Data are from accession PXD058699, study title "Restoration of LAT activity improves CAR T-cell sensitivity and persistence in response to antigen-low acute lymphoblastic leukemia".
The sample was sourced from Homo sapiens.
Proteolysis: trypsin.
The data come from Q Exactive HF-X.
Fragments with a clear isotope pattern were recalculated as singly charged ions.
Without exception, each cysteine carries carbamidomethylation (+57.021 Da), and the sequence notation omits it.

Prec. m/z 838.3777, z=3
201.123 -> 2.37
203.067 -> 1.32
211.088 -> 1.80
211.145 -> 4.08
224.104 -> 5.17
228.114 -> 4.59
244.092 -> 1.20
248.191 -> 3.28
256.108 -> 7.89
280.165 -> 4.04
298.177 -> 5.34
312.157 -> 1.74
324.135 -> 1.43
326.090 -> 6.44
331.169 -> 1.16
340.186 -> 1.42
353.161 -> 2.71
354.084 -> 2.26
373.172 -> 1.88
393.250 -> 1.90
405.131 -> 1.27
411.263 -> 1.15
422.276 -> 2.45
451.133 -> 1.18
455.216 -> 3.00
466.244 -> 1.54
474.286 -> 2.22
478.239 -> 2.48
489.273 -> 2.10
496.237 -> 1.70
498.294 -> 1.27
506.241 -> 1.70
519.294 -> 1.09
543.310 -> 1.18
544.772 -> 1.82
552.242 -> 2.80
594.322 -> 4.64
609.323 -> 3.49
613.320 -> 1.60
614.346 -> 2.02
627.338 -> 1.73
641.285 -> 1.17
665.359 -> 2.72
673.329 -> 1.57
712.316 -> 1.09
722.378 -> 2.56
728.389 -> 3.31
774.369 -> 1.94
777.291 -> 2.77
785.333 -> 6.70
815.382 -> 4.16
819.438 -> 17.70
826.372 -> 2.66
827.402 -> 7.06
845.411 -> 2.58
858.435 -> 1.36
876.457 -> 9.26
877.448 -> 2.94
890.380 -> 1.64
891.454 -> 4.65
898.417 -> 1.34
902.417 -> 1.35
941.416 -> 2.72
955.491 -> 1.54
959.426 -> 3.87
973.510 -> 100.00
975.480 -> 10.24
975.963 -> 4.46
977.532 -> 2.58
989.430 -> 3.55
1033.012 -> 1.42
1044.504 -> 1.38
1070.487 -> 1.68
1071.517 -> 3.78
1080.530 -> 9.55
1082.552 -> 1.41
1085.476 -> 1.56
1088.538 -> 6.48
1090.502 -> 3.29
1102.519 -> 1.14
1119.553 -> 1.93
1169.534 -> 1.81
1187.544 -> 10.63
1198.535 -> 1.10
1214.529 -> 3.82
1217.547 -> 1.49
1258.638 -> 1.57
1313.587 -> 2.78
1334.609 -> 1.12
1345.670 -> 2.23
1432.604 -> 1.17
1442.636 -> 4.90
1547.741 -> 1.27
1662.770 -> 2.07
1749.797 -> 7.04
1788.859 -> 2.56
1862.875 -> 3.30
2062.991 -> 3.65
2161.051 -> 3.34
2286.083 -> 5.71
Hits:
1. S(+79.97)WPLSISDSDSGLDPGPGAGDFKK, probability 0.99
Elemental formula: C107H162N27O41P | Theoretical neutral mass: 2512.1159 Da | Error: -1.8 ppm | Intensity explained: 60% | Backbone bonds with an ion: 16 of 23 | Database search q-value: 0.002 | Protein: Rho GTPase-activating protein 45 (ARHGAP45, Q92619) | Taxon: Homo sapiens | Neutral mass: 2512.111 Da
Annotated peaks:
m/z 973.51: y10
m/z 819.44: y8
m/z 1080.53: y22²⁺
m/z 876.46: y9
m/z 256.11: b2-H3PO4
m/z 1749.80: y18
m/z 1088.54: y11
m/z 326.09: a2
m/z 298.18: internal PLS
m/z 1442.64: b14-H3PO4
m/z 594.32: y5
m/z 211.15: internal PL
m/z 280.17: internal PLS-H2O
m/z 1214.53: b12-H3PO4
m/z 1071.52: y11-NH3
m/z 2062.99: y21
m/z 1862.88: y19
m/z 665.36: y6
m/z 353.16: b3-H3PO4
m/z 722.38: y7
m/z 422.28: y3
m/z 201.12: internal LS
m/z 354.08: b2
m/z 1345.67: y14
m/z 1662.77: y17
m/z 774.37: y16²⁺
m/z 373.17: internal DSGL
m/z 544.77: y11²⁺
m/z 1070.49: b10-H3PO4
m/z 613.32: internal PLSISD
m/z 673.33: y14²⁺
m/z 1258.64: y13
m/z 466.24: b4-H3PO4
m/z 955.49: y10-H2O
m/z 858.44: y9-H2O
m/z 203.07: internal SD
m/z 1547.74: y16
m/z 498.29: internal PLSIS
m/z 244.09: internal AGD
m/z 451.13: b3
m/z 411.26: internal PLSI
m/z 519.29: y4-H2O